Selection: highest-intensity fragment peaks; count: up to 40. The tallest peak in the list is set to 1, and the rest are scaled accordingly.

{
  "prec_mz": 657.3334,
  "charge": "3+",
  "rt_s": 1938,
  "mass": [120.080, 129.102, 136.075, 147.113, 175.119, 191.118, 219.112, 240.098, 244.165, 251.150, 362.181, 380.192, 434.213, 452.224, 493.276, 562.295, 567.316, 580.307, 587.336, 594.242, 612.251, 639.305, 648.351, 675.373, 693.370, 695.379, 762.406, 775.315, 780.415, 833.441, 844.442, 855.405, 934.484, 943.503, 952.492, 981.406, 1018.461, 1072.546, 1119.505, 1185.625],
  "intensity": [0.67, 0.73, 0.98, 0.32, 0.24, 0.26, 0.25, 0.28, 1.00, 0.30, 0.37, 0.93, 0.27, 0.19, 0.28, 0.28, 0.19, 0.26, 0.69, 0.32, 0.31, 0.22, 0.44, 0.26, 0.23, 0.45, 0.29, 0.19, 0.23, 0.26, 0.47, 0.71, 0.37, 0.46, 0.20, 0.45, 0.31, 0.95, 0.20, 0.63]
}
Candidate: ELHLSLSATYC(cam)GAHSVPK [confident]
Theoretical neutral mass: 1968.9727 Da; Precursor error: +2.9 ppm; Matched intensity: 56%; Cleavages seen: 12 of 17; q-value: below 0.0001; Source protein: Probable imidazolonepropionase (Amdhd1, Q9DBA8)
Fragment annotation: y2+ 244.165; Y immonium 136.075; b3+ 380.192; y1-H2O+ 129.102; y8+ 855.405; y7+ 695.379; b3-H2O+ 362.181; b9-H2O+ 934.484; y1+ 147.113; y9+ 1018.461; internal LH 251.150; b7-H2O+ 762.406; b5-H2O+ 562.295; b4+ 493.276; b5+ 580.307; b6-H2O+ 675.373; b8-H2O+ 833.441; b7+ 780.415; y12++ 639.305; b9+ 952.492; y10+ 1119.505; y5+ 567.316

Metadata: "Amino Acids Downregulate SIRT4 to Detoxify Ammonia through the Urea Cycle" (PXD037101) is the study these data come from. The specimen is from Mus musculus. Recorded for this sample: material: liver; extract: carbamyl-lysine peptide immunoenrichment. Proteolysis: trypsin. Setup: Orbitrap Fusion Lumos, HCD.